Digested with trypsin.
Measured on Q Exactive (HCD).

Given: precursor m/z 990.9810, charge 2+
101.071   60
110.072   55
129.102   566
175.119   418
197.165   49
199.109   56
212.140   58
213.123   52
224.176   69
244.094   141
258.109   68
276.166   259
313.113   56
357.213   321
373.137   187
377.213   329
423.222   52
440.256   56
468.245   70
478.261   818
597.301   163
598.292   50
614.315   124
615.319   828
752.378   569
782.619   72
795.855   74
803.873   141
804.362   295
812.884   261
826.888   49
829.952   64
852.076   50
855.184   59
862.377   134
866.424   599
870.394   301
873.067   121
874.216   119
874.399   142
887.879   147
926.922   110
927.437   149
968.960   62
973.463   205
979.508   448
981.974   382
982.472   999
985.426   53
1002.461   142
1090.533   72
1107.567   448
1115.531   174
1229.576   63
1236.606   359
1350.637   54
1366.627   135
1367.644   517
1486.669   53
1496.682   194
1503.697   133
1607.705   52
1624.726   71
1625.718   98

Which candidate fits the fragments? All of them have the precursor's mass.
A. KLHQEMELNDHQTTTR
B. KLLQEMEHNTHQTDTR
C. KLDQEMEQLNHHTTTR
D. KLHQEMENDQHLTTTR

Option: C; peptide: KLDQEMEQLNHHTTTR. Matched ions (b and y): 7 for A, 4 for B, 24 for C and 7 for D.

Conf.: almost certain
Peak identities: 101.07: Q immonium | 110.07: H immonium | 175.12: y1+ | 224.18: b2-H2O+ | 244.09: int. DQ | 258.11: int. QE | 276.17: y2+ | 357.21: b3+ | 373.14: int. DQE | 377.21: y3+ | 468.25: b4-NH3+ | 478.26: y4+ | 597.30: y5-H2O+ | 598.29: y5-NH3+ | 614.32: b5+ | 615.32: y5+ | 752.38: y6+ | 803.87: y13-H2O++ | 804.36: y13-NH3++ | 812.88: y13++ | 866.42: y7+ | 870.39: y14++ | 874.40: b7+ | 926.92: y15++ | 979.51: y8+ | 981.97: parent-H2O++ | 982.47: parent-NH3++ | 985.43: b8-NH3+ | 1002.46: b8+ | 1090.53: y9-NH3+ | 1107.57: y9+ | 1115.53: b9+ | 1229.58: b10+ | 1236.61: y10+ | 1350.64: y11-NH3+ | 1366.63: b11+ | 1367.64: y11+ | 1486.67: b12-NH3+ | 1496.68: y12+ | 1503.70: b12+ | 1607.71: y13-NH3+ | 1624.73: y13+ | 1625.72: y13+ 13C